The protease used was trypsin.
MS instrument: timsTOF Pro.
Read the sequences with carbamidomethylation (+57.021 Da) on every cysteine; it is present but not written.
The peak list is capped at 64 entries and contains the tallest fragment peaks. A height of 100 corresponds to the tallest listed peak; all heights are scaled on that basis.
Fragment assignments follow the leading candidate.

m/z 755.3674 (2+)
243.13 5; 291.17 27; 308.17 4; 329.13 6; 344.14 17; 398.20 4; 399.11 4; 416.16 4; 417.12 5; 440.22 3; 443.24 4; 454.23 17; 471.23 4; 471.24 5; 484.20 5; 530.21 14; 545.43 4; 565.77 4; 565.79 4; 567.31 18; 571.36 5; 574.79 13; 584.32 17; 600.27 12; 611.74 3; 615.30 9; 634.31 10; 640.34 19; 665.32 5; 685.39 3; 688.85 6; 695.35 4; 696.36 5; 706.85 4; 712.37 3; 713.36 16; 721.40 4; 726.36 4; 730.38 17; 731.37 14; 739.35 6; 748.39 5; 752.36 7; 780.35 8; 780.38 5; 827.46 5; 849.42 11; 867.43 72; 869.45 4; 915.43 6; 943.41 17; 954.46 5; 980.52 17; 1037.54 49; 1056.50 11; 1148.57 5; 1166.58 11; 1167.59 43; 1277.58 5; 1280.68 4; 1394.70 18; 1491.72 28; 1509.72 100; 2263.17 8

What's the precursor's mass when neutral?
Take the m/z, subtract 1.00728, multiply what remains by 2, and you get 1508.720 Da.

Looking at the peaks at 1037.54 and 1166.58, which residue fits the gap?
The peaks are 129.04 apart, matching glutamate (E) with residue mass 129.04.

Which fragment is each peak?
  291.17 y3
  454.23 y4
  567.31 y5
  730.38 y6
  867.43 y7
  980.52 y8
  1037.54 y9
  1166.58 y10
  640.34 y11++
  1394.70 y12
  344.14 b3
  530.21 b5
  780.35 b7
  943.41 b8
  1056.50 b9
  712.37 y6-H2O
  849.42 y7-H2O
  1148.57 y10-H2O
  574.79 y10-H2O++
  688.85 y12-H2O++
  1509.72 prec
  243.13 IE internal
  308.17 GIH internal
  440.22 YLY internal

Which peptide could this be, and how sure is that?
- DDIEGIHYLYGSK - 0.99

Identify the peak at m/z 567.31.
m/z 567.31 = y5; the last 5 residues (LYGSK), charge 1+.

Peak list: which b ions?
b3, b5, b7, b8 and b9.